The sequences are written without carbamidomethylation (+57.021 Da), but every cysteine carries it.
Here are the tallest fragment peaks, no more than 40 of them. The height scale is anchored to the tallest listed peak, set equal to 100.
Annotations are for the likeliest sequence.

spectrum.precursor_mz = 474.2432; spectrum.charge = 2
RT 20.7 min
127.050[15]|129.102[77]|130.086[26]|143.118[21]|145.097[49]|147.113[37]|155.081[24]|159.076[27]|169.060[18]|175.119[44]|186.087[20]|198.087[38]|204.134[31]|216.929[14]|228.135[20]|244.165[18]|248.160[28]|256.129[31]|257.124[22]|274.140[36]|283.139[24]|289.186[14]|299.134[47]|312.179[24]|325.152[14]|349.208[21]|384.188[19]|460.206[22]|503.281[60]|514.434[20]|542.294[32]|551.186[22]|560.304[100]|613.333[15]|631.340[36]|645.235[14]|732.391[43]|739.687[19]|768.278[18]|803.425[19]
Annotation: 147.113 [y1 +K], 248.160 [y2 +T], 349.208 [y3 +T], 503.281 [y5 +PG], 560.304 [y6 +G], 631.340 [y7 +A], 732.391 [y8 +T], 803.425 [y9 +A], 129.102 [y1-18], 130.086 [y1-17], 542.294 [y6-18], 613.333 [y7-18], 198.087 [b2-18], 299.134 [b3-18], 155.081 [int. GP], 159.076 [int. GT], 256.129 [int. PGT], 283.139 [int. AGPG]
Matches:
  [Carbamyl]-TATAGPGTTK (high)
Mods: carbamylation on the N-terminus
Error: -0.1 ppm
Bonds covered: 8 of 9
Protein match: Microtubule-associated protein 1B (MAP1B, P46821)
Protein's organism: Homo sapiens
Measured neutral mass: 946.472 Da

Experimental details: The sample comes from Homo sapiens. The sample: clinical group: histologically normal; time: fetal; material: brain; extract: basic reversed-phase peptide fractionation; method: basic reversed-phase fractionation, LTQ Orbitrap Elite; fraction: 15. Enzymatic digestion was performed using trypsin. The technique used to fragment the peptides was HCD.